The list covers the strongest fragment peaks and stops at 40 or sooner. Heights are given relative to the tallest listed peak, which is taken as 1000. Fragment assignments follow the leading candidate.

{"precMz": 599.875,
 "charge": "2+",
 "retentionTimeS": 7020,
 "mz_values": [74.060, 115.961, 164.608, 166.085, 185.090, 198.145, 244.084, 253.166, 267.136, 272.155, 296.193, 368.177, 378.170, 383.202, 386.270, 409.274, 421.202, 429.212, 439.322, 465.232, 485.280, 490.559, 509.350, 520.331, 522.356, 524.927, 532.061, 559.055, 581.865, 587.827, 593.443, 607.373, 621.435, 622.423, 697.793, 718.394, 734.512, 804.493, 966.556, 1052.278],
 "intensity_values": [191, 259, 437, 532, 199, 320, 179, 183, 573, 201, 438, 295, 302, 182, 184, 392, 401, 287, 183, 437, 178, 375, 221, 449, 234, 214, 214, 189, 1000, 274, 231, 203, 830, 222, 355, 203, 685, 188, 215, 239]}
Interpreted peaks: 166.085 -> y1, 267.136 -> y2, 368.177 -> y3, 465.232 -> y4, 409.274 -> b4, 522.356 -> b5, 621.435 -> b6, 734.512 -> b7, 296.193 -> internal PVV, 74.060 -> imm T
Candidates:
1. IPVVLVIPTTF (99%)
Bonds covered: 7 of 10; Source protein: Presenilin-like membrane protease, A22 family (HFX_1114, I3R3M0); Protein positions: 176-186; Peptide ends: one end was not made by the enzyme; Order not fixed by the main ion series: I1-V4

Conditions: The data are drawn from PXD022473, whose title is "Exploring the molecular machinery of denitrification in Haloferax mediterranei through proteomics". The sample originates from Haloferax mediterranei ATCC 33500. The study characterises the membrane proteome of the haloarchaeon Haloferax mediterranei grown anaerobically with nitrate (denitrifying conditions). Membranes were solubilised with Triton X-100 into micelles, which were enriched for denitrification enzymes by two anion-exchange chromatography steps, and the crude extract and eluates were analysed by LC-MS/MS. Sample details: strain: R-4 (ATCC 33500); material: membrane fraction (detergent micelles); genotype: wild type; treatment: anaerobic with 50 mM nitrate (denitrifying); time: 6 days anaerobic incubation; medium: 20% salt water with 0.5% yeast extract; extract: Triton X-100 solubilised membrane proteins; method: reversed-phase peptide LC, positive ESI QTOF, Auto MS/MS. Proteins were cut into peptides with trypsin. Dissociation method: CID.